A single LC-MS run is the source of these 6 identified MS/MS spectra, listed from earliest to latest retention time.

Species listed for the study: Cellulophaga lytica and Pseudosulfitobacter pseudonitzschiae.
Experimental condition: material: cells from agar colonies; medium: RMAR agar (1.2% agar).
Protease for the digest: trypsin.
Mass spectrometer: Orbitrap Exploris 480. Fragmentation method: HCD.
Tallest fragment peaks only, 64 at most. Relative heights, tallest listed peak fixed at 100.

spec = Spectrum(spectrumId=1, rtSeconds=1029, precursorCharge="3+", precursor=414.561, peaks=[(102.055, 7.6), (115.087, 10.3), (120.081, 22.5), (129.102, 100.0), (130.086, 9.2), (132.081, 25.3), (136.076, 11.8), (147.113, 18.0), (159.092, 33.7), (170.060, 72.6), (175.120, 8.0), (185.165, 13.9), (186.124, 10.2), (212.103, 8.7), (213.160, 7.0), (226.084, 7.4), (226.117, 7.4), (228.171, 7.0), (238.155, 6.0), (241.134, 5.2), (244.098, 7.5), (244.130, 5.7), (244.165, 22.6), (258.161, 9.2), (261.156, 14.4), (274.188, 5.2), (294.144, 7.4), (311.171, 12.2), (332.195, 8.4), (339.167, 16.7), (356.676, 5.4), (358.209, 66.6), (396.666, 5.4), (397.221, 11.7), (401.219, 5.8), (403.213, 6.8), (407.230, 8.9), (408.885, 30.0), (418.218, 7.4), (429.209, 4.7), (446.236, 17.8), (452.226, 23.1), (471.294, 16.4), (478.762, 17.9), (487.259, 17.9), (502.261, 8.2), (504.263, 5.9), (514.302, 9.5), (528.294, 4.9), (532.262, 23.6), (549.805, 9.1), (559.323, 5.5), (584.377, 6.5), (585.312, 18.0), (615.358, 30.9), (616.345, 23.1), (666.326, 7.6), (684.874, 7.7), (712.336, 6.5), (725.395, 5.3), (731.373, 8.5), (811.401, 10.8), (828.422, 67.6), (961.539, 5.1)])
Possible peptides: {"WVKPGDLNANK": 0.99}
Assignments: 129.102 -> y1-H2O, 130.086 -> y1-NH3, 147.113 -> y1, 159.092 -> immonium W, 244.130 -> y2-NH3, 258.161 -> a2, 261.156 -> y2, 332.195 -> y3, 397.221 -> b3-NH3, 408.885 -> prec-NH3^3+, 429.209 -> y4-NH3, 446.236 -> y4, 478.762 -> y9^2+, 528.294 -> y10^2+, 559.323 -> y5, 666.326 -> b6-NH3, 731.373 -> y7, 811.401 -> y8-NH3, 828.422 -> y8

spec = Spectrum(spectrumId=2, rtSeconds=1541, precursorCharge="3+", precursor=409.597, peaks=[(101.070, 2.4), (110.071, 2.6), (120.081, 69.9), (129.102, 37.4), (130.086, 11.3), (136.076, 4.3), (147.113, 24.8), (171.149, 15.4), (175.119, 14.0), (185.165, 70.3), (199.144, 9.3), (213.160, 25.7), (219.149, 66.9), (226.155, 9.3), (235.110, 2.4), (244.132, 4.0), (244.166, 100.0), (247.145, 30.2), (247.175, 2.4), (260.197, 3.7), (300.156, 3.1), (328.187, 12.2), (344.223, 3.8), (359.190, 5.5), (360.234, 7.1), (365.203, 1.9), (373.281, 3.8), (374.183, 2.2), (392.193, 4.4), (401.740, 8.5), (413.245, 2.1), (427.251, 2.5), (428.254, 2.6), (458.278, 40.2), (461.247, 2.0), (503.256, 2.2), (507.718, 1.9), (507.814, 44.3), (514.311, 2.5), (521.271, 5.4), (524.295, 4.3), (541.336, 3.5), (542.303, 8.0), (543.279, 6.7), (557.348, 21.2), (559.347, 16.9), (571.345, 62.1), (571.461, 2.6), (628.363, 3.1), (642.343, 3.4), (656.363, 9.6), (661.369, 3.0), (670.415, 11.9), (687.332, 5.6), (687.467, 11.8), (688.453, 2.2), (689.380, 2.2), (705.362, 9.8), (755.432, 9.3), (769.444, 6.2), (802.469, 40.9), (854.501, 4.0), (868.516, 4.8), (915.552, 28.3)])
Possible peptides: {"IVVLDKGELIK": 0.99}
Assignments: 129.102 -> y1-H2O, 130.086 -> y1-NH3, 147.113 -> y1, 185.165 -> a2, 213.160 -> b2, 260.197 -> y2, 300.156 -> int(GEL), 328.187 -> int(VLD), 344.223 -> y6^2+, 373.281 -> y3, 401.740 -> y7^2+, 428.254 -> int(KGEL), 458.278 -> y8^2+, 507.814 -> y9^2+, 541.336 -> y5-H2O, 557.348 -> y10^2+, 559.347 -> y5, 670.415 -> y6-NH3, 802.469 -> y7, 854.501 -> b8, 915.552 -> y8

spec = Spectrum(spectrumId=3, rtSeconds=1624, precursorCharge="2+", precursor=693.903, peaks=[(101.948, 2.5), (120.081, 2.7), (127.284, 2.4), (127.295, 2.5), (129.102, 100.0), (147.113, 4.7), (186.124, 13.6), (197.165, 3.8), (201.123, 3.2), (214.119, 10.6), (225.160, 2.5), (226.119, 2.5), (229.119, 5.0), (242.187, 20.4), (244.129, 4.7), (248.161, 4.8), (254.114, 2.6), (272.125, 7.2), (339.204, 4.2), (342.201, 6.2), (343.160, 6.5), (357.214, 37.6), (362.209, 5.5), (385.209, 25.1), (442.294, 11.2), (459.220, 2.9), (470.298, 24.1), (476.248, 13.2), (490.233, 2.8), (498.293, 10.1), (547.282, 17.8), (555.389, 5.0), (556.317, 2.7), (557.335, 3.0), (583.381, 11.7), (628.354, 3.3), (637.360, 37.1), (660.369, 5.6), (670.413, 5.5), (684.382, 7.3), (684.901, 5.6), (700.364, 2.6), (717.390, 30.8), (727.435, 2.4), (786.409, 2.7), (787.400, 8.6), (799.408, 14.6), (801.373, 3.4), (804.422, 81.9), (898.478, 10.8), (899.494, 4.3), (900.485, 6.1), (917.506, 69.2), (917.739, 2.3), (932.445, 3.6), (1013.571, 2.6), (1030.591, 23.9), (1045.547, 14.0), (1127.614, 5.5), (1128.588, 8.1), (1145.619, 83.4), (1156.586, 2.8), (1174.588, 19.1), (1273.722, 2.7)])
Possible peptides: {"IKDILSGLANNTK": 0.99}
Assignments: 129.102 -> y1-H2O, 147.113 -> y1, 201.123 -> int(LS), 225.160 -> b2-NH3, 229.119 -> int(DI), 242.187 -> b2, 244.129 -> int(KD), 248.161 -> y2, 339.204 -> b3-H2O, 342.201 -> int(DIL), 357.214 -> b3, 459.220 -> y4-NH3, 470.298 -> b4, 476.248 -> y4, 547.282 -> y5, 555.389 -> a5, 583.381 -> b5, 628.354 -> y12-H2O^2+, 637.360 -> y12^2+, 660.369 -> y6, 670.413 -> b6, 684.901 -> prec-H2O^2+, 700.364 -> y7-NH3, 717.390 -> y7, 727.435 -> b7, 786.409 -> y8-H2O, 787.400 -> y8-NH3, 804.422 -> y8, 899.494 -> y9-H2O, 900.485 -> y9-NH3, 917.506 -> y9, 1013.571 -> y10-NH3, 1030.591 -> y10, 1127.614 -> y11-H2O, 1128.588 -> y11-NH3, 1145.619 -> y11, 1273.722 -> y12
Probable second peptide in the scan: NVEFVDQNPIGR, charge 2, m/z 694.35; its peaks: 214.119 -> b2, 343.160 -> b3, 490.233 -> b4, 684.382 -> y6, 799.408 -> y7, 898.478 -> y8, 1045.547 -> y9, 1174.588 -> y10

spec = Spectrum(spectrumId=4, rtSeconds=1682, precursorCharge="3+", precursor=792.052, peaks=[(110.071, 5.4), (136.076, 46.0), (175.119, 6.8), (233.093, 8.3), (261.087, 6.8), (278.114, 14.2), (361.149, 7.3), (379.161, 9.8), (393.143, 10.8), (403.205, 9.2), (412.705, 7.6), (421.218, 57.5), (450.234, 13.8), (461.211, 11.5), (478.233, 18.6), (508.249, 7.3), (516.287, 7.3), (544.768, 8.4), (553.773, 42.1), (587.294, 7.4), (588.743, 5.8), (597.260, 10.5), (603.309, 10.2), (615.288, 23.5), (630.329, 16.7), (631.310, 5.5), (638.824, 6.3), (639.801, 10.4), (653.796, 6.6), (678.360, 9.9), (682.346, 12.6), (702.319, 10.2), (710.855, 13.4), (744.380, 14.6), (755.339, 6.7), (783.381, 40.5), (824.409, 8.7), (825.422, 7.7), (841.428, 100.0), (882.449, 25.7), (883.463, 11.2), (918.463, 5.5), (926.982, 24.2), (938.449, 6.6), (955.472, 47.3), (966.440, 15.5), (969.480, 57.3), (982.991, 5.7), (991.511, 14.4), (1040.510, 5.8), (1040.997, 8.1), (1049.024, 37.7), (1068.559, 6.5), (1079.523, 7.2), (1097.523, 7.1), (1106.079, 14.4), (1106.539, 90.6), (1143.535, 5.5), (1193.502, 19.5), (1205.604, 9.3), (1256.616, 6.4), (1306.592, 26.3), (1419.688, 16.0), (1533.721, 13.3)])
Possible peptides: {"YNDESGLREELINPNNLNNR": 0.99}
Assignments: 136.076 -> immonium Y, 175.119 -> y1, 261.087 -> b2-NH3, 278.114 -> b2, 393.143 -> b3, 403.205 -> y3, 412.705 -> y7-NH3^2+, 421.218 -> y7^2+, 478.233 -> y8^2+, 516.287 -> y4, 588.743 -> b10-NH3^2+, 597.260 -> b10^2+, 630.329 -> y5, 653.796 -> b11^2+, 744.380 -> y6, 824.409 -> y7-NH3, 841.428 -> y7, 883.463 -> y15^2+, 918.463 -> y16-NH3^2+, 926.982 -> y16^2+, 938.449 -> y8-NH3, 955.472 -> y8, 982.991 -> y17-NH3^2+, 991.511 -> y17^2+, 1040.510 -> y18-NH3^2+, 1049.024 -> y18^2+, 1068.559 -> y9, 1097.523 -> y19-NH3^2+, 1193.502 -> b10, 1306.592 -> b11, 1419.688 -> b12, 1533.721 -> b13

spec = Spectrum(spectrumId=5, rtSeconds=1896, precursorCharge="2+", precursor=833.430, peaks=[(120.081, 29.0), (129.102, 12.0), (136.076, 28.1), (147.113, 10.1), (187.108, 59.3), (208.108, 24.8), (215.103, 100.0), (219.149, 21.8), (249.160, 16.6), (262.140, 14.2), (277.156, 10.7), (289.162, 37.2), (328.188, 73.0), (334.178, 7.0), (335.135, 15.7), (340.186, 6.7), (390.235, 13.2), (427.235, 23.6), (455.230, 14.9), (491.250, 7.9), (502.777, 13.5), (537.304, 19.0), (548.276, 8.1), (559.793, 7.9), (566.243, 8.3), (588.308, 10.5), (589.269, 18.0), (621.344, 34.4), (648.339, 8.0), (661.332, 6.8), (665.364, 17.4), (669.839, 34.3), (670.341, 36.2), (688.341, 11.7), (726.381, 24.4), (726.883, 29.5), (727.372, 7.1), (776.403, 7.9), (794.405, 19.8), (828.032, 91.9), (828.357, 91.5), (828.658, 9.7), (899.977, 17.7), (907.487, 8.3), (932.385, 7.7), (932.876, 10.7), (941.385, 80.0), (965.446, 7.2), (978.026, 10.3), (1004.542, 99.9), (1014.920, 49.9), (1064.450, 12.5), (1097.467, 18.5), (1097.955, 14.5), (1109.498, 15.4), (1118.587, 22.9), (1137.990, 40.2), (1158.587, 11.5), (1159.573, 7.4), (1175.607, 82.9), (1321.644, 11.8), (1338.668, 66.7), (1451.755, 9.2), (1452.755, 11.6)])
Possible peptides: {"DVIYGNPLEQFKDK": 0.99}
Assignments: 120.081 -> immonium F, 129.102 -> y1-H2O, 136.076 -> immonium Y, 147.113 -> y1, 187.108 -> a2, 215.103 -> b2, 249.160 -> int(IY-CO), 262.140 -> y2, 277.156 -> int(IY), 328.188 -> b3, 334.178 -> int(IYG), 335.135 -> int(YGN), 340.186 -> int(PLE), 390.235 -> y3, 491.250 -> b4, 502.777 -> y8^2+, 537.304 -> y4, 548.276 -> b5, 559.793 -> y9^2+, 588.308 -> y10^2+, 648.339 -> y5-NH3, 661.332 -> y11-NH3^2+, 665.364 -> y5, 669.839 -> y11^2+, 670.341 -> y11^2+ M+1, 726.381 -> y12^2+, 726.883 -> y12^2+ M+1, 794.405 -> y6, 907.487 -> y7, 1004.542 -> y8, 1118.587 -> y9, 1158.587 -> y10-NH3, 1175.607 -> y10, 1321.644 -> y11-NH3, 1338.668 -> y11, 1451.755 -> y12, 1452.755 -> y12 M+1

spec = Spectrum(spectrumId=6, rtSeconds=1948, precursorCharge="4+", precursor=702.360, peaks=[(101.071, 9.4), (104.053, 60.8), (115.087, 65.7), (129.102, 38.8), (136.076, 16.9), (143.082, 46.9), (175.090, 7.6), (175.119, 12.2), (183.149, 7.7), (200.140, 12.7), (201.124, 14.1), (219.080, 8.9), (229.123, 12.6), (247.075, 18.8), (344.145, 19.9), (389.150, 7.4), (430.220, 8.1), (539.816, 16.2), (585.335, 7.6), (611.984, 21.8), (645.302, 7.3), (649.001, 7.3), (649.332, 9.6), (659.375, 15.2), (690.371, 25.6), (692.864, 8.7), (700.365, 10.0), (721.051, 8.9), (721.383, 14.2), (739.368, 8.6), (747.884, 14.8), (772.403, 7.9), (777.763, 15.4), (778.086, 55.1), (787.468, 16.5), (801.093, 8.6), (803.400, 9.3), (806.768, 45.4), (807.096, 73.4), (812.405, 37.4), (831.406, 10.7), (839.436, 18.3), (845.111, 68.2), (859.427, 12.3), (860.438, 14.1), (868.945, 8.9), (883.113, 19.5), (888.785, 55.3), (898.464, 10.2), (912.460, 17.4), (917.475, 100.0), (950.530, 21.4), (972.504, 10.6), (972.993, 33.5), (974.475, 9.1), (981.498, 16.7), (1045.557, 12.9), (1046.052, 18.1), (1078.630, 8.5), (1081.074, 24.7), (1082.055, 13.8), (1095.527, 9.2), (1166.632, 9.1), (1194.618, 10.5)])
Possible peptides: {"LDDMPSILEKNDIKVNEIEAYQTK": 0.90}
Assignments: 101.071 -> immonium Q, 104.053 -> immonium M, 129.102 -> y1-H2O, 136.076 -> immonium Y, 201.124 -> a2, 229.123 -> b2, 344.145 -> b3, 739.368 -> y6, 778.086 -> y20^3+, 898.464 -> y23^3+, 981.498 -> y8, 1095.527 -> y9, 1166.632 -> y20^2+, 1194.618 -> y10